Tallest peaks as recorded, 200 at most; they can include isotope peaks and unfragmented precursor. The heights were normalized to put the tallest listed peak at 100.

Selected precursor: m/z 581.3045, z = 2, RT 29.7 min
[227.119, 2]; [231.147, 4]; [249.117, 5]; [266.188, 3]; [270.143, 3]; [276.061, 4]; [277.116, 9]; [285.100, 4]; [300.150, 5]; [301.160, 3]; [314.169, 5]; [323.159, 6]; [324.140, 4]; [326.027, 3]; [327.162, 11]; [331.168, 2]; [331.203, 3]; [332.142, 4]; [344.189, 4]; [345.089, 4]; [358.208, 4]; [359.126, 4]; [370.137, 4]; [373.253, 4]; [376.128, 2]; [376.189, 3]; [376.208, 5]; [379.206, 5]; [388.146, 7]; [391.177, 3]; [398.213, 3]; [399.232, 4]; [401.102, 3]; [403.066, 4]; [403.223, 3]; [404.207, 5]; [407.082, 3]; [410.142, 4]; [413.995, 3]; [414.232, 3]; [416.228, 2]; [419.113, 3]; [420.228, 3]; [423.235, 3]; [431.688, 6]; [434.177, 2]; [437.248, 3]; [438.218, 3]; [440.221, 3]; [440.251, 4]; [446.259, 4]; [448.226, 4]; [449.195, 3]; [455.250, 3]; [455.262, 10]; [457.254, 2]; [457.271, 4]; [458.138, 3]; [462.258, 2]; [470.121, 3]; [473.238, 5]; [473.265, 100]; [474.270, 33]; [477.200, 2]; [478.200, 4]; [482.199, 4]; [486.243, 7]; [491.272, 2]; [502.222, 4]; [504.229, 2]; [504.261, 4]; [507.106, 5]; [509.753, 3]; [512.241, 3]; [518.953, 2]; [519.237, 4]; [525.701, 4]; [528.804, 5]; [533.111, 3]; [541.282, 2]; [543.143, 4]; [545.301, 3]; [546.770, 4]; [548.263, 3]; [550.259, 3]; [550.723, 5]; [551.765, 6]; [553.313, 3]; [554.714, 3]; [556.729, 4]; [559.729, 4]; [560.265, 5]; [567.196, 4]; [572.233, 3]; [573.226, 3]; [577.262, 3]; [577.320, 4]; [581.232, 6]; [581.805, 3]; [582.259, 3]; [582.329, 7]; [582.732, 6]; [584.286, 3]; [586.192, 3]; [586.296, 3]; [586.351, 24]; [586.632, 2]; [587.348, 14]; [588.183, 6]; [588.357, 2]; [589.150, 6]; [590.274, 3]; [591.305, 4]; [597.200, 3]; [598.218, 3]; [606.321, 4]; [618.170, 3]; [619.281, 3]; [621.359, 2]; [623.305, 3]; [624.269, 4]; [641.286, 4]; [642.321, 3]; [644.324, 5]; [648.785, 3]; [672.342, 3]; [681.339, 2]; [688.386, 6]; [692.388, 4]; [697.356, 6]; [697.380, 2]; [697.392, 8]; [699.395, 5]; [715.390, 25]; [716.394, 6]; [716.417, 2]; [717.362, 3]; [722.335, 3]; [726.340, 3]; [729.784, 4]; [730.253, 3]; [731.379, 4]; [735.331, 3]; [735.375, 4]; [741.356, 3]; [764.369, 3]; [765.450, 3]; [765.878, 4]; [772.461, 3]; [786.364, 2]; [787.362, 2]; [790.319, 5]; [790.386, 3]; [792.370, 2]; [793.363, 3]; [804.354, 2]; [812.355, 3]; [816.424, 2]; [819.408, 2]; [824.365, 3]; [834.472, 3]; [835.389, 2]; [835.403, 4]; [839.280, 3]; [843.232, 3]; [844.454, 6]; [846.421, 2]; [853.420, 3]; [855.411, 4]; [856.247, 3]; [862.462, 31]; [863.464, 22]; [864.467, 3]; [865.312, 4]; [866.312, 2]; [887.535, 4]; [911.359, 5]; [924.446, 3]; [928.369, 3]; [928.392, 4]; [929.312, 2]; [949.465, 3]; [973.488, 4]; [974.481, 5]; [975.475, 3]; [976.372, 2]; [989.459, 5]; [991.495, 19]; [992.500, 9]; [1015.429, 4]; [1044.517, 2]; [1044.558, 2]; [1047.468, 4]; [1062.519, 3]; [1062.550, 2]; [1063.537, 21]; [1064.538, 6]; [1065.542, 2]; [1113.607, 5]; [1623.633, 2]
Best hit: VAEFELPQTK, 0.99
PTMs: none
Molecular formula: C53H84N12O17
Precursor error: -11.4 ppm
Matched intensity: 34%
Cleavages seen: 7 of 9
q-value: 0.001
Observed mass: 1160.594 Da
Order not shown by the fragments: Q8-K10
Explained peaks: 376.208 y3 | 473.265 y4 | 586.351 y5 | 715.390 y6 | 358.208 y6++ | 862.462 y7 | 991.495 y8 | 1062.550 y9 | 300.150 b3 | 455.262 y4-H2O | 697.392 y6-H2O | 844.454 y7-H2O | 973.488 y8-H2O | 974.481 y8-NH3 | 1044.517 y9-H2O | 327.162 int. PQT | 519.237 int. EFEL | 474.270 y4 iso1 | 716.394 y6 iso1 | 863.464 y7 iso1 | 864.467 y7 iso2 | 992.500 y8 iso1

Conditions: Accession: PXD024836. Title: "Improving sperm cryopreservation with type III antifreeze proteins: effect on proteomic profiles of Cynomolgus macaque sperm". Proteins were subjected to digestion with trypsin. The spectra were recorded on timsTOF Pro.